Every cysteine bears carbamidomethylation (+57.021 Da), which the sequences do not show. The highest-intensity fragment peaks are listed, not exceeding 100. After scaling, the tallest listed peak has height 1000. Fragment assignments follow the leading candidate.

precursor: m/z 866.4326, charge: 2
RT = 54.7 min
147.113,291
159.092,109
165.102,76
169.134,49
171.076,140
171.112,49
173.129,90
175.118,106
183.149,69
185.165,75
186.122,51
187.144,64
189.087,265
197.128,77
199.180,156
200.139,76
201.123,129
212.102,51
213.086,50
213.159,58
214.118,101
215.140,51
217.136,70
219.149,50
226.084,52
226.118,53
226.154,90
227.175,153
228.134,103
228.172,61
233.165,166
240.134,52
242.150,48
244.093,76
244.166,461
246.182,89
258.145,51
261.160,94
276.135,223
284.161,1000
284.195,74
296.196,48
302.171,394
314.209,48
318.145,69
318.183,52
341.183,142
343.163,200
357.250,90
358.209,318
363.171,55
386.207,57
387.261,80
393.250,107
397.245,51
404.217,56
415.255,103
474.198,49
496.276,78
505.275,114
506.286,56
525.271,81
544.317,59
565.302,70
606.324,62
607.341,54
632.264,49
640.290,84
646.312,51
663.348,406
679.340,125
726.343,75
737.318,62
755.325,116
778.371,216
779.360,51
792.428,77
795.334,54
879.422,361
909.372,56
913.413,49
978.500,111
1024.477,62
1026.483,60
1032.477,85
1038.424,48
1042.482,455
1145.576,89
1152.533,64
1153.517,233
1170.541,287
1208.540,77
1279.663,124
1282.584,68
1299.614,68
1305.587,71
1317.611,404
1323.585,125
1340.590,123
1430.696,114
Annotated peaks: y1 +K (147.113); y2 +P (244.166); y3 +N (358.209); y4 +F (505.275); y5 +T (606.324); y6 +G (663.348); y7 +D (778.371); y8 +T (879.422); y9 +Y (1042.482); y10 +Q (1170.541); y11 +F (1317.611); y12 +L (1430.696); b2 +TS (189.087); b3 +L (302.171); b4 +L (415.255); y2-H2O (226.154); y3-NH3 (341.183); y6-NH3 (646.312); y9-H2O (1024.477); y10-H2O (1152.533); y10-NH3 (1153.517); y11-H2O (1299.614); b2-H2O (171.076); b3-H2O (284.161); b4-H2O (397.245); b5-H2O (544.317); a4 (387.261); int. SL-CO (173.129); int. LL-CO (199.180); int. SL (201.123); int. NP (212.102); int. LL (227.175); int. LF-CO (233.165); int. LF (261.160); int. FQ (276.135); int. SLL-H2O (296.196); int. SLL (314.209)
Rank 1: TSLLFQYTDGTFNPK - very strong, 99%
Formula: C80H118N18O25; Theoretical neutral mass: 1730.8516 Da; Share of listed intensity explained: 61%; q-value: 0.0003; Neutral mass: 1730.851 Da; Stretches of unproven order: T1-S2

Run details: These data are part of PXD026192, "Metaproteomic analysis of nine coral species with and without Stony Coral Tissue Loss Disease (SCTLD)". Sample conditions: organism: Dichocoenia stokesii; material: coral nubbin (tissue with skeleton). Digestion enzyme: trypsin. Note that the instrument was Orbitrap Fusion Lumos.